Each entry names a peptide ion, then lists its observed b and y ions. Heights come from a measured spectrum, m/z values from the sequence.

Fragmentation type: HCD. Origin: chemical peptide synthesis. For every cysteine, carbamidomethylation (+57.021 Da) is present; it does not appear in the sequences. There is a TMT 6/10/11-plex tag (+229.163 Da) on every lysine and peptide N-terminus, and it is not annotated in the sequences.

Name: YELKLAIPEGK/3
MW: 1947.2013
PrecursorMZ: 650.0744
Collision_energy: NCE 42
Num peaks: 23
330.200 12 y_4++
376.276 14 y_1
393.234 18 b_1
433.297 51 y_2
496.813 48 b_4++
522.276 28 b_2
553.355 61 b_5++
562.340 18 y_3
588.873 79 b_6++
635.360 11 b_3
645.415 14 b_7++
657.431 2 y_8++
659.393 100 y_4
713.974 3 y_9++
758.463 1 b_9++
772.477 10 y_5
778.495 2 y_10++
843.514 7 y_6
956.598 4 y_7
992.618 8 b_4
1105.702 7 b_5
1176.739 6 b_6
1289.823 1 b_7

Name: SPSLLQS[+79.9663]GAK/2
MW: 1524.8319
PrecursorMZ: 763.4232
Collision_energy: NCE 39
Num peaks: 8
317.202 81 b_1
376.276 100 y_1
447.313 8 y_2
501.287 30 b_3
504.334 33 y_3
614.371 37 b_4
727.455 19 b_5
855.514 6 b_6

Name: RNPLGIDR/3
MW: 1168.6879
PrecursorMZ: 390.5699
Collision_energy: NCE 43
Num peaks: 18
175.119 100 y_1
193.639 45 b_1++
250.661 17 b_2++
290.146 11 y_2
299.187 10 b_3++
335.698 1 y_6++
355.729 7 b_4++
384.240 24 b_5++
386.271 11 b_1
403.230 7 y_3
440.782 1 b_6++
460.251 73 y_4
498.295 6 b_7++
500.314 2 b_2
573.336 16 y_5
597.367 1 b_3
670.388 16 y_6
784.431 5 y_7

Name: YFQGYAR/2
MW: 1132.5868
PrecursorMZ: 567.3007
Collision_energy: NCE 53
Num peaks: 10
175.119 97 y_1
246.156 13 y_2
393.234 100 b_1
409.219 4 y_3
466.241 8 y_4
540.302 44 b_2
594.299 3 y_5
668.361 26 b_3
725.382 11 b_4
741.368 3 y_6

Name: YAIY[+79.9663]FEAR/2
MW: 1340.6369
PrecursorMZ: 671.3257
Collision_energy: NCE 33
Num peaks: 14
175.119 47 y_1
246.156 100 y_2
375.199 2 y_3
393.234 36 b_1
464.271 24 b_2
522.267 4 y_4
577.355 24 b_3
765.297 7 y_5
820.384 20 b_4
878.381 10 y_6
949.418 24 y_7
967.453 11 b_5
1096.495 35 b_6
1167.532 14 b_7

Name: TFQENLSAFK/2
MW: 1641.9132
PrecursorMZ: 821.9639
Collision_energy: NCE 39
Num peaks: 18
331.218 99 b_1
376.276 100 y_1
478.286 52 b_2
523.344 62 y_2
594.381 41 y_3
606.345 46 b_3
681.413 55 y_4
735.387 39 b_4
794.497 20 y_5
849.430 54 b_5
908.540 21 y_6
962.514 23 b_6
1037.583 13 y_7
1049.547 21 b_7
1120.584 12 b_8
1165.641 8 y_8
1267.652 7 b_9
1312.710 10 y_9

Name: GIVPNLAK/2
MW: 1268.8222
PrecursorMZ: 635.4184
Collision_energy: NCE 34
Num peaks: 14
287.192 10 b_1
376.276 20 y_1
386.250 4 y_5++
400.276 43 b_2
447.313 13 y_2
499.344 67 b_3
560.397 6 y_3
674.440 4 y_4
710.440 5 b_5
771.493 100 y_5
823.524 6 b_6
870.561 15 y_6
894.561 8 b_7
983.645 2 y_7

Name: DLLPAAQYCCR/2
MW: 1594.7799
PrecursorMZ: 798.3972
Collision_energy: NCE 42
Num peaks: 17
175.119 12 y_1
335.150 5 y_2
345.197 100 b_1
458.281 44 b_2
495.180 3 y_3
571.365 29 b_3
658.244 4 y_4
668.418 3 b_4
739.455 8 b_5
786.302 2 y_5
810.492 3 b_6
857.339 2 y_6
928.376 2 y_7
938.551 3 b_7
1025.429 13 y_8
1138.513 2 y_9
1251.597 4 y_10

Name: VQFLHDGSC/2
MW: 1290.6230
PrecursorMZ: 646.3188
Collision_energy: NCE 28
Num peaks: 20
179.048 30 y_1
266.081 12 y_2
323.102 5 y_3
329.239 12 b_1
427.758 37 b_5++
438.129 16 y_4
457.297 16 b_2
485.271 99 b_6++
513.782 69 b_7++
557.298 79 b_8++
575.188 39 y_5
604.366 41 b_3
688.272 5 y_6
717.450 100 b_4
835.340 3 y_7
854.509 41 b_5
963.399 4 y_8
969.536 10 b_6
1026.557 4 b_7
1113.589 4 b_8

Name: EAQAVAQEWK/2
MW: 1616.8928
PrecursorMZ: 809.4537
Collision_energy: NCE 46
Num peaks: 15
359.213 80 b_1
376.276 26 y_1
430.250 57 b_2
558.308 100 b_3
562.355 19 y_2
629.346 65 b_4
630.351 9 y_9++
691.398 5 y_3
728.414 25 b_5
799.451 11 b_6
819.456 3 y_4
890.493 4 y_5
927.510 4 b_7
989.562 1 y_6
1056.552 1 b_8

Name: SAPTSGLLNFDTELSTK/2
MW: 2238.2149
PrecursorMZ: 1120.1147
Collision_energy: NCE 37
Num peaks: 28
317.202 76 b_1
376.276 55 y_1
388.239 100 b_2
477.323 40 y_2
485.292 5 b_3
564.355 57 y_3
586.340 18 b_4
673.372 16 b_5
677.440 37 y_4
730.393 31 b_6
806.482 15 y_5
843.477 44 b_7
907.530 47 y_6
926.499 2 y_15++
956.561 21 b_8
1022.557 19 y_7
1070.604 16 b_9
1169.625 12 y_8
1217.673 4 b_10
1283.668 16 y_9
1332.700 14 b_11
1396.752 11 y_10
1433.747 2 b_12
1509.836 2 y_11
1562.790 4 b_13
1566.858 3 y_12
1653.890 2 y_13
1675.874 2 b_14